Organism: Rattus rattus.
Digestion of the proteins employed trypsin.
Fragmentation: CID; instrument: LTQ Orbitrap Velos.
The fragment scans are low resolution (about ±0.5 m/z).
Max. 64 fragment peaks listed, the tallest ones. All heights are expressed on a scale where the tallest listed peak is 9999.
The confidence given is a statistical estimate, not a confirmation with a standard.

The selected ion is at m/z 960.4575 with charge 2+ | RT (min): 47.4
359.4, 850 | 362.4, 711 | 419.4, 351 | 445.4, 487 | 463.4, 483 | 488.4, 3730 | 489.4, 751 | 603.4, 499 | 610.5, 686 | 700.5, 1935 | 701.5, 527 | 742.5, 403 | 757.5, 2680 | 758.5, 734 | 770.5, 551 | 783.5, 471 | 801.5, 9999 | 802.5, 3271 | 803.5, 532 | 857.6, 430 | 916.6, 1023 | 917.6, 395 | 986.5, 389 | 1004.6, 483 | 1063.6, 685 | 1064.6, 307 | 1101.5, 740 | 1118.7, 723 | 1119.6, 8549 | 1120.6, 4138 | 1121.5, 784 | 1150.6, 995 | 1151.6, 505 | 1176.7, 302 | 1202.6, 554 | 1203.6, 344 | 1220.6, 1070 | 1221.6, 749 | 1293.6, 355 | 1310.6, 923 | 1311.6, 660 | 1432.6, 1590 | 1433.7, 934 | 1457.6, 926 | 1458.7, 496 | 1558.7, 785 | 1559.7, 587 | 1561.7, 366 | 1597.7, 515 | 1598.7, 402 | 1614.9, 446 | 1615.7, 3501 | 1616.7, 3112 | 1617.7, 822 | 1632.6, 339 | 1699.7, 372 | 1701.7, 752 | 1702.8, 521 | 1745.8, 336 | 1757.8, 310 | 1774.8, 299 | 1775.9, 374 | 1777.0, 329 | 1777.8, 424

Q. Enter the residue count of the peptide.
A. Its length is 14 residues.

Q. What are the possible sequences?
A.
1) [iTRAQ8plex]-GTFC[Carbamidomethyl]SFDTPDEAIR (prob. 0.99)

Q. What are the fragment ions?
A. 801.5 is y7, 1119.6 is b7, 1120.6 is b7 iso1, 488.4 is y4, 802.5 is y7 iso1, 700.5 is y6, 1432.6 is b10, 1220.6 is b8, 916.6 is y8, 1150.6 is y10, 1433.7 is b10 iso1, 1457.6 is y12, 1310.6 is y11, 359.4 is y3, 1558.7 is y13, 489.4 is y4 iso1, 1221.6 is b8 iso1, 1101.5 is b7-H2O, 362.4 is b1, 610.5 is b3, 1063.6 is y9, 1311.6 is y11 iso1, 1559.7 is y13 iso1, 1202.6 is b8-H2O, 770.5 is b4, 701.5 is y6 iso1, 1151.6 is y10 iso1, 603.4 is y5, 1458.7 is y12 iso1, 445.4 is b2-H2O, 1004.6 is b6, 463.4 is b2, 783.5 is y7-H2O, 857.6 is b5, 742.5 is a4, 917.6 is y8 iso1, 986.5 is b6-H2O, 1561.7 is b11, 1293.6 is y11-NH3, 1203.6 is b8-H2O iso1, 1745.8 is b13, 1064.6 is y9 iso1

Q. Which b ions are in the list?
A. b1, b2, b3, b4, b5, b6, b7, b8, b10, b11 and b13.

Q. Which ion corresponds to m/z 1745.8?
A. The m/z 1745.8 peak is b13, meaning the first 13 residues (GTFCSFDTPDEAI), charge 1+.